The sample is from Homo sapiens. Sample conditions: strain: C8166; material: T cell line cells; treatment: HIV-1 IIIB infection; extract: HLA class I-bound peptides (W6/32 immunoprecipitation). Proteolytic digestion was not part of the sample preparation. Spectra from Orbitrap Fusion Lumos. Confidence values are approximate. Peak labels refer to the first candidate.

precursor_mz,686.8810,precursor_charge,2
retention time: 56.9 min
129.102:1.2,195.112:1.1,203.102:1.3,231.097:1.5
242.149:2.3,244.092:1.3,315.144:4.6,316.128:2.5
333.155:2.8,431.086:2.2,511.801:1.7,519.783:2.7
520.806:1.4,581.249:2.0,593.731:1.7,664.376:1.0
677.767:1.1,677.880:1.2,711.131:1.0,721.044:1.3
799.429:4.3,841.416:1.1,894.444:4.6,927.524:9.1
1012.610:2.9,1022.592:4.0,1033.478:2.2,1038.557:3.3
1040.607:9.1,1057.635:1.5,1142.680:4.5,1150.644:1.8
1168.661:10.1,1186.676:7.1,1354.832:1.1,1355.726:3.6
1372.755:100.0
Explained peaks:
333.155  y_2
231.097  b_2
799.429  b_7
927.524  b_8
1040.607  b_9
520.806  b_9²⁺
1168.661  b_10
315.144  y_2-H2O
316.128  y_2-NH3
1022.592  b_9-H2O
511.801  b_9-H2O²⁺
1150.644  b_10-H2O
203.102  a_2
1012.610  a_9
677.880  precursor-H2O²⁺
1372.755  precursor
Best hit: TEALRDLKIQW, 99%
Modified residues: none; Theoretical neutral mass: 1371.7510 Da; Intensity explained: 77%; Cleavages seen: 5 of 10; Source protein: Tripeptidyl-peptidase 2 (TPP2, P29144)